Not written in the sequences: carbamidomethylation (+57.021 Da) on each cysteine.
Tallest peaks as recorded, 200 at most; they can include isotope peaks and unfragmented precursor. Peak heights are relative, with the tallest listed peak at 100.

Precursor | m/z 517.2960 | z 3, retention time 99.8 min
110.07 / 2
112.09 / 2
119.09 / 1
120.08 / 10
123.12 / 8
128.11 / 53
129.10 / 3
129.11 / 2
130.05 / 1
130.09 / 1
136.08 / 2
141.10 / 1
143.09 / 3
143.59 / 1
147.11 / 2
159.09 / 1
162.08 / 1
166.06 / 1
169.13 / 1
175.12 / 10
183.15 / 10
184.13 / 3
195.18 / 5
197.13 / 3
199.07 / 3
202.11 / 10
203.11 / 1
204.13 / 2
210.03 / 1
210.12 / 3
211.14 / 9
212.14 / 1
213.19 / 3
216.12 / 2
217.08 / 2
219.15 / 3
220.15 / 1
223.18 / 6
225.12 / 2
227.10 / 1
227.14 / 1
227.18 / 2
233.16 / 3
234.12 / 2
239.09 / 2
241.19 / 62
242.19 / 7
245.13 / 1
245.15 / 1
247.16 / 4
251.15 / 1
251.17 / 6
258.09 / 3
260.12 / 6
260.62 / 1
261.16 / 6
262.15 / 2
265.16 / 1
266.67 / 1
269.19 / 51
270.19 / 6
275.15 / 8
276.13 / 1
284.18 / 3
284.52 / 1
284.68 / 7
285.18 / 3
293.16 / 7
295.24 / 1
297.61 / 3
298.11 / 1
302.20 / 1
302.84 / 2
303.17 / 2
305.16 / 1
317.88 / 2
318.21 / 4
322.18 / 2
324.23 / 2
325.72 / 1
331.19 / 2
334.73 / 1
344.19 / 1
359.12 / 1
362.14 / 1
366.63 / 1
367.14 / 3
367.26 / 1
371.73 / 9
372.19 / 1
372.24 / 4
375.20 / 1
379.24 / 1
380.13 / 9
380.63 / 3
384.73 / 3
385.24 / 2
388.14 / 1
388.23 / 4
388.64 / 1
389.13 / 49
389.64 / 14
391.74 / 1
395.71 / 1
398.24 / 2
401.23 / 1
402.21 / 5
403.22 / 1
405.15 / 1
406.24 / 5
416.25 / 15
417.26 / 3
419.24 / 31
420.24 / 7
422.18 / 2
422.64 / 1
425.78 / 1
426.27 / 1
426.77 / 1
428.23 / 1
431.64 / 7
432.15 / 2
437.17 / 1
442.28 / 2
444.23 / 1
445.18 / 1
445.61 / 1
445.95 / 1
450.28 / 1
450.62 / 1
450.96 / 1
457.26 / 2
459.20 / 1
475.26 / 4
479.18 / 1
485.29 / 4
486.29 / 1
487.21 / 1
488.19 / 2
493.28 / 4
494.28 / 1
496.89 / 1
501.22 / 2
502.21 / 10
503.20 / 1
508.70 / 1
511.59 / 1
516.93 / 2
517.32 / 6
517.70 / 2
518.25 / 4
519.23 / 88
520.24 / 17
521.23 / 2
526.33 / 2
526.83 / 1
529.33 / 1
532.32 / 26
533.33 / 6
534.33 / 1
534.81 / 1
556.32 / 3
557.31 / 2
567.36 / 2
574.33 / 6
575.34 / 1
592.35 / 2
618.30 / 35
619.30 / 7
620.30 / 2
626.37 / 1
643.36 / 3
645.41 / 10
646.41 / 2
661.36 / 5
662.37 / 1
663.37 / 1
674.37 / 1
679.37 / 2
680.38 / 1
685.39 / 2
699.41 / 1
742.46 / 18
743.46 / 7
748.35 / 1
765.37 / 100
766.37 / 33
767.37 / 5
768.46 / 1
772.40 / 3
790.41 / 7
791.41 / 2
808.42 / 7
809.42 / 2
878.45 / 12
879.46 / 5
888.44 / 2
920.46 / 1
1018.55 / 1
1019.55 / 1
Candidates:
1) [Acetyl]-IHISVSEPIIPFR | 85%
2) another sequence or form | 15%
Molecular formula: C73H116N18O19
Theoretical neutral mass: 1548.8664 Da
Error: -0.2 ppm
Intensity explained: 26%
Backbone bonds with an ion: 11 of 12
Annotation:
immonium H 110.07
immonium R-NH3 112.09
immonium F 120.08
a1 128.11
a1 13C 129.11
y1 175.12
y3++ 210.12
a2 265.16
y4++ 266.67
b2-H2O 275.15
b2 293.16
y2-NH3 305.16
y2 322.18
internal PII 324.23
b6-H2O++ 331.19
y6++ 371.73
y6++ 13C 372.24
b3-H2O 388.23
b7-H2O++ 395.71
y3-H2O 401.23
y3-NH3 402.21
y3-NH3 13C 403.22
b3 406.24
y3 419.24
y3 13C 420.24
b8-H2O++ 444.23
b4-H2O 475.26
b4 493.28
b4 13C 494.28
y4 532.32
y4 13C 533.33
y4 13C2 534.33
b5-H2O 574.33
b5-H2O 13C 575.34
b5 592.35
y5 645.41
y5 13C 646.41
b6-H2O 661.36
b6-H2O 13C 662.37
b6-H2O 13C2 663.37
b6 679.37
b6 13C 680.38
y6 742.46
y6 13C 743.46
b7-H2O 790.41
b7-H2O 13C 791.41
b7 808.42
b7 13C 809.42
b9 1018.55

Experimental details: Sample origin: Mus musculus. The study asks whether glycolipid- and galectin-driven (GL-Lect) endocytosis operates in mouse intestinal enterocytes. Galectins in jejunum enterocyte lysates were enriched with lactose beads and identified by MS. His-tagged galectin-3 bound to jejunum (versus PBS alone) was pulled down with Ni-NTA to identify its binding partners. Recorded for this sample: strain: C57BL/6; material: jejunum enterocytes. Enzymatic digestion was performed using trypsin. Precursors were fragmented using HCD.